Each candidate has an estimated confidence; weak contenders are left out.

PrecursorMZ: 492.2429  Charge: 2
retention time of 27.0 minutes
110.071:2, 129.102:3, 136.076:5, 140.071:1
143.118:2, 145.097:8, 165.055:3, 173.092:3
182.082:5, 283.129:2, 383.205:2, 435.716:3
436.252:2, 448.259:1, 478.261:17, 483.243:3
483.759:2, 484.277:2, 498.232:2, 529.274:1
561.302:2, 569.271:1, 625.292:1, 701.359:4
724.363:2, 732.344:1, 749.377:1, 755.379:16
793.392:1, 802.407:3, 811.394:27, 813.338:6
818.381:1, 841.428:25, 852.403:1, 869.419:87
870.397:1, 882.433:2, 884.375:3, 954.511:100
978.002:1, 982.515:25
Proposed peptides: {"TASVRADTY": "99%"}
Modifications: none | Error: -0.7 ppm | Share of listed intensity explained: 18% | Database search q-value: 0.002 | Order not fixed by the main ion series: R5-D7
Marked peaks: imm Y at 136.076, a2 at 145.097, b2 at 173.092, y1 at 182.082, y2 at 283.129, parent-18(2+) at 483.243, y5 at 625.292, b7 at 701.359, y6 at 724.363, y7-18 at 793.392, b8 at 802.407, y7 at 811.394, y8 at 882.433

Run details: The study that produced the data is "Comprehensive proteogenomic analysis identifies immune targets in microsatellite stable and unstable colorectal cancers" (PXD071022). Species: Homo sapiens. Experimental condition: material: primary tumor tissue (colon); clinical group: colorectal adenocarcinoma; extract: HLA class I peptides (W6/32 immunoprecipitation). Data were acquired on peptides that had not been treated with a protease. Which instrument? Orbitrap Ascend.